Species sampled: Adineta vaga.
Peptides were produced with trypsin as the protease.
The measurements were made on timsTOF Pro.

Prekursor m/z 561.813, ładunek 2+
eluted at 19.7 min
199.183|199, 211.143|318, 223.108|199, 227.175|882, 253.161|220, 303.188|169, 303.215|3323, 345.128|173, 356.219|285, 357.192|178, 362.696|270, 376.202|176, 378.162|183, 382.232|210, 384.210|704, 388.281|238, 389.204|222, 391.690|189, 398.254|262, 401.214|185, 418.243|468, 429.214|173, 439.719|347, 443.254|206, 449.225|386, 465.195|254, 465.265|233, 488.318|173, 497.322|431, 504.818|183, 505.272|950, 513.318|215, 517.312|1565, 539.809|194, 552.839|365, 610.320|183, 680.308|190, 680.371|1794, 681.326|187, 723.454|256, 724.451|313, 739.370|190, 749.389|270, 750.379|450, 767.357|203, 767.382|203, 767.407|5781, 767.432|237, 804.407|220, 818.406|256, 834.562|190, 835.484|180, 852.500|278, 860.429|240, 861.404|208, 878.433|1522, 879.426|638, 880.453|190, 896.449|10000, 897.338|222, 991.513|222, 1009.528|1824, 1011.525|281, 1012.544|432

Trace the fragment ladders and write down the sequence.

Charge 2+ and m/z 561.813 put the neutral mass of the precursor at 1121.611 Da.

y series, C-terminal end first, starting from the mass of water plus a proton (19.018):
y2 303.215: +284.197 = tentatively K + R, order unknown
y3 418.243: +115.028 = D
y4 517.312: +99.069 = V
y5 680.371: +163.059 = Y
y6 767.407: +87.036 = S
y7 896.449: +129.042 = E
y8 1009.528: +113.079 = L/I
Delta (MH+ - last y): 113.09 = L/I

b ions, from the N-terminus, starting at a proton (1.007):
b2 227.175: +226.168 = a mass that would fit L/I + L/I
b3 356.219: +129.044 = E
b4 443.254: +87.035 = S

Together the steps give LLESYVD<gap 284.197>, with each open stretch written as its mass. Mass does not tell L from I, so L stands for either.

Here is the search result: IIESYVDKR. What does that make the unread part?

Gap 284.197 -> KR (284.196)
The peptide's calculated mass is 1121.608 Da.

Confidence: 0.99
Marked peaks:
- a2, 199.183
- b2, 227.175
- y2, 303.215
- b3, 356.219
- y6 2+, 384.210
- y3-NH3, 401.214
- y3, 418.243
- y7-H2O 2+, 439.719
- b4, 443.254
- y8 2+, 505.272
- y4, 517.312
- y5, 680.371
- y6-H2O, 749.389
- y6-NH3, 750.379
- y6, 767.407
- y7-H2O, 878.433
- y7-NH3, 879.426
- y7, 896.449
- y8, 1009.528